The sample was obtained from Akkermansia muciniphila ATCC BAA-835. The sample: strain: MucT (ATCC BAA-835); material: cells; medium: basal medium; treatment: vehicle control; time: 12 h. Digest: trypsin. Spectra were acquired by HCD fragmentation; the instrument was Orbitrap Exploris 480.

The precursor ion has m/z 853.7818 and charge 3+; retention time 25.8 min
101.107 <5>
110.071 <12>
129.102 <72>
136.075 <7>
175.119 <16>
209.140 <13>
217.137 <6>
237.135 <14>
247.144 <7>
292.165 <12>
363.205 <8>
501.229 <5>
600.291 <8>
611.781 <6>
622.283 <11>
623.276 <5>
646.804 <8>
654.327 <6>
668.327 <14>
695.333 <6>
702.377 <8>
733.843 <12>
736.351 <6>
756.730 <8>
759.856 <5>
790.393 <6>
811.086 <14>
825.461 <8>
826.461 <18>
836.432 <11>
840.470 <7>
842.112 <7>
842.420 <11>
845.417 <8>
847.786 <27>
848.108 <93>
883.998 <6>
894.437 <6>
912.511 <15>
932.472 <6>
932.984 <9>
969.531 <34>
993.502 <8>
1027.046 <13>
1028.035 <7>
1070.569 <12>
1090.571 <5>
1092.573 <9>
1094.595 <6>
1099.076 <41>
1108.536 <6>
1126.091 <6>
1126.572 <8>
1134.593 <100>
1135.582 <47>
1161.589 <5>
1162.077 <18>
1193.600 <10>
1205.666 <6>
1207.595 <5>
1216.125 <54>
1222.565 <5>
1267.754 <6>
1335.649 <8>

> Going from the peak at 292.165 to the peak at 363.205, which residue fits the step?
Observed 71.040, residue mass 71.037, matched to alanine (A).

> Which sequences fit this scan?
1. KYAGSDNGSAANRPEAEKLIAAVAR (firm, 99%)

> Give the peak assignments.
1134.59	y23++
848.11	p-NH3+++
1216.13	y24++
1099.08	y22++
969.53	y19++
847.79	p-H2O+++
175.12	y1
912.51	y18++
811.09	y24+++
1027.05	y20++
292.17	b2
1070.57	y21++
622.28	b6
363.21	b3
756.73	y23+++
646.80	b13++
136.08	immonium Y
840.47	y16++
1028.04	b20-H2O++
695.33	b14++
1267.75	y12
884.00	y17++
1126.09	y23-NH3++
759.86	b15++
1207.60	y24-NH3++
1090.57	y22-NH3++
101.11	a1